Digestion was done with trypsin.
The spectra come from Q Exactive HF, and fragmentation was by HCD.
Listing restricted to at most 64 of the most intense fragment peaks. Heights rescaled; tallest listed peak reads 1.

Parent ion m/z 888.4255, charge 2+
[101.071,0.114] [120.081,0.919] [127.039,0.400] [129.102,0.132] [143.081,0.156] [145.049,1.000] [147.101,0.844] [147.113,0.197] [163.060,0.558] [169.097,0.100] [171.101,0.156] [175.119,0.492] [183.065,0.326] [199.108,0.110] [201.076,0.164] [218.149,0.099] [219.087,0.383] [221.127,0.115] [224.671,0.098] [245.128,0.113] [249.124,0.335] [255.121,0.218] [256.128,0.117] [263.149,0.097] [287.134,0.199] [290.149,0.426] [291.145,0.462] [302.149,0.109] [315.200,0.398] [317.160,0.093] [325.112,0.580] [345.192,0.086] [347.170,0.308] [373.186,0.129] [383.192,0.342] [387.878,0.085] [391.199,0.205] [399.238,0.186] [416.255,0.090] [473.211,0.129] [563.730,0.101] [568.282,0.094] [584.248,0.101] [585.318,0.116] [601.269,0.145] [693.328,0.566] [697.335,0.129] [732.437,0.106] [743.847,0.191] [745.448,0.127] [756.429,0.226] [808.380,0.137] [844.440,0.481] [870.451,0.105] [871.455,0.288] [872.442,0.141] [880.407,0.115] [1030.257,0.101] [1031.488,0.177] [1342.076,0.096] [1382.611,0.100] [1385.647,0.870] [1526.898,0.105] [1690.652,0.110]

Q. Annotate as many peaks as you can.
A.
147.113,y1
218.149,y2
315.200,y3
416.255,y4
756.429,y7
871.455,y8
1031.488,y9
1385.647,y12
693.328,y12^2+
743.847,y13^2+
143.081,b2
290.149,b3
391.199,b4
129.102,y1-H2O
808.380,y14-H2O^2+
373.186,b4-H2O
383.192,int. PSTP
101.071,Q immonium
120.081,F immonium

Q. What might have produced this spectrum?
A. AAFTPEQC(+57.02)DRPSTPAK [99%]

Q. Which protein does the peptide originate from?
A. Dynein alpha chain, flagellar outer arm (ODA11, Q39610), residues 4009 to 4024 (shared; other genes: 1).

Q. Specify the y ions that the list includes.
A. y1, y2, y3, y4, y7, y8, y9, y12 and y13.